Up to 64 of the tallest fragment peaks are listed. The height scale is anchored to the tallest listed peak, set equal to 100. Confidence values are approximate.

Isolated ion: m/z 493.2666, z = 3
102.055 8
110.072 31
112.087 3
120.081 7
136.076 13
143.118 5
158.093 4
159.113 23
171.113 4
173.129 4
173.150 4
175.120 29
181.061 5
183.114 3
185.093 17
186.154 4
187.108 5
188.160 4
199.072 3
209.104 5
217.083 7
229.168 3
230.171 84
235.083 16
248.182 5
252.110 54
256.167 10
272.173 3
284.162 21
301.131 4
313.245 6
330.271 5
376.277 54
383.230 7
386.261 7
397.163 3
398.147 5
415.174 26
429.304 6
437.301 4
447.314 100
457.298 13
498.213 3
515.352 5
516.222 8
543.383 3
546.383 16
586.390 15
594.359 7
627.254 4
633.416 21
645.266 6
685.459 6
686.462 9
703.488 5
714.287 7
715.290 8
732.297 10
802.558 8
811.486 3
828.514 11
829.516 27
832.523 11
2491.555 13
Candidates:
- NHYTESISVAK(tmt), 99%
Mods: a TMT 6/10/11-plex tag on K11 | Monoisotopic mass: 1476.7775 Da | Error: +0.3 ppm | Explained intensity: 63% | Backbone bonds with an ion: 9 of 10 | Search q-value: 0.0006 | From protein: Sialidase-1 (NEU1, Q99519) | Residues: 398-408 | Protein's organism: Homo sapiens | Observed mass: 1476.778 Da | Stretches of unproven order: N1-H2
Matched peaks:
  102.055 imm E
  110.072 imm H
  136.076 imm Y
  143.118 VA-CO internal
  159.113 SV-CO internal
  171.113 VA internal
  187.108 SV internal
  199.072 ES-H2O internal
  217.083 ES internal
  230.171 intact tag
  235.083 b2-NH3
  252.110 b2
  301.131 HY internal
  376.277 y1
  397.163 b3-H2O
  398.147 b3-NH3
  415.174 b3
  429.304 y2-H2O
  447.314 y2
  498.213 b4-H2O
  516.222 b4
  546.383 y3
  627.254 b5-H2O
  633.416 y4
  645.266 b5
  714.287 b6-H2O
  732.297 b6

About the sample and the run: The specimen is from Homo sapiens. The sample: strain: iPSC line with NKX2-1 GFP and SFTPC tdTomato reporters; material: iPSC-derived alveolar epithelial type 2 cells; genotype: doxycycline-inducible KRAS G12D in AAVS1; extract: whole proteome; tmt mix: doxycycline vs vehicle. The digest was prepared with trypsin. MS instrument: Q Exactive HF-X. Charge deconvolution was applied to those fragments whose charge was readable.